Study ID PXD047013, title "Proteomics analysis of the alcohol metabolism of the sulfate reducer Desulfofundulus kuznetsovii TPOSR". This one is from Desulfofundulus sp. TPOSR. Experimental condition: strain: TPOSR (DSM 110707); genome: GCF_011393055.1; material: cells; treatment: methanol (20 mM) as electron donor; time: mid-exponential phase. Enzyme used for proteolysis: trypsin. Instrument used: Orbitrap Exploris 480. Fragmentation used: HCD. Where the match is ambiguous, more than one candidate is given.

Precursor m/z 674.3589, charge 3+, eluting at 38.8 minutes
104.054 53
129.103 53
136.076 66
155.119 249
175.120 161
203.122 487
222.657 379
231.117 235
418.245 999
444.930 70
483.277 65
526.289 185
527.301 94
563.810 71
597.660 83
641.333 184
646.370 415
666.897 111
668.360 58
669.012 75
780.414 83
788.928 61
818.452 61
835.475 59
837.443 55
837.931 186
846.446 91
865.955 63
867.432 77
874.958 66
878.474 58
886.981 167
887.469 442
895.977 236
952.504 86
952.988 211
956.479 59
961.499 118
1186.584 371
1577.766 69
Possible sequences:
1. VMVDEDRLLDYLDRIR (0.99)
Calculated mass: 2020.0412 Da | Intensity explained: 72% | Cleavages seen: 9 of 15 | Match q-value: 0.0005 | Neutral mass: 2020.055 Da | Order taken from the database: E5-D6, R7-D10, Y11-D13
Peak assignments: {"y6^2": 418.245, "a2": 203.122, "y14-17^2": 887.469, "y3^2": 222.657, "b10": 1186.584, "y14^2": 895.977, "b2": 231.117, "y15-17^2": 952.988, "y13-17^2": 837.931, "y15^3": 641.333, "y1": 175.120, "y15^2": 961.499, "y10^2": 666.897, "y13^2": 846.446, "y12-17^2": 780.414, "b14^2": 867.432, "b13": 1577.766, "Imm-Y": 136.076, "y6-17": 818.452, "y12^2": 788.928, "y6": 835.475, "precursor-18^3": 668.360, "y13-18^2": 837.443, "Imm-M": 104.054}